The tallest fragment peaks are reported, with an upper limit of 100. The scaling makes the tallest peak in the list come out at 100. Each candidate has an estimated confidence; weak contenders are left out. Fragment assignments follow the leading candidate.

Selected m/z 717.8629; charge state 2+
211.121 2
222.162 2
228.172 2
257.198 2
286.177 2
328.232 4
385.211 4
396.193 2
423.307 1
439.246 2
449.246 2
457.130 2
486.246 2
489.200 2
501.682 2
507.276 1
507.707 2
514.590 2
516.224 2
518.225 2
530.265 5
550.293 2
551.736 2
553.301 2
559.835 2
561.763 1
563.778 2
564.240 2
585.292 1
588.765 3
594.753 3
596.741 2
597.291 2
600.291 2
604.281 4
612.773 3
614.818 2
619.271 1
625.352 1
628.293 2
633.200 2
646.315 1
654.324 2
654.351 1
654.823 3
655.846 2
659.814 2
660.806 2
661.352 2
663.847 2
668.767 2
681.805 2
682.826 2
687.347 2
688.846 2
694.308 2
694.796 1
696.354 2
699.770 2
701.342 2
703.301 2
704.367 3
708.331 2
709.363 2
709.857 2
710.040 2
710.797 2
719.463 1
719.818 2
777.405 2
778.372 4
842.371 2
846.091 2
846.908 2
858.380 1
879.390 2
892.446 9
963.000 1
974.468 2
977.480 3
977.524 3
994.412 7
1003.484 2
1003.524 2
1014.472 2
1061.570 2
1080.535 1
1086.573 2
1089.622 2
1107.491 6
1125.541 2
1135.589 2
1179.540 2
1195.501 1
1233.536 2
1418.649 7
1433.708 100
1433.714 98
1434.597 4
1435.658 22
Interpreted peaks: b(2) = 257.198, b(3) = 328.232, b(4)-H2O = 423.307, y(8)-NH3++ = 489.200, y(4) = 530.265, prec-NH3++ = 709.363, y(7) = 879.390, y(8) = 994.412, y(9) = 1107.491, b(10) = 1125.541
Candidate: KKAIDFSDGYYK
Conf.: 90%
Molecular formula: C67H99N15O20
Calculated mass: 1433.7191 Da
Share of listed intensity explained: 8%
From protein: Glutamine-binding periplasmic protein (glnH, P0AEQ5)
Precursor neutral mass: 1433.711 Da
Residues the ladder does not order: F6-D8, G9-Y10, Y11-K12

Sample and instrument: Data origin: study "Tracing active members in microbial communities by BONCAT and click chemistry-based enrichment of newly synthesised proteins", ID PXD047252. Species in the dataset: Saccharomyces cerevisiae and Escherichia coli str. K-12 substr. W3110. Proteins were subjected to digestion with trypsin. Measurements were performed with Bruker Daltonics timsTOF series as the instrument.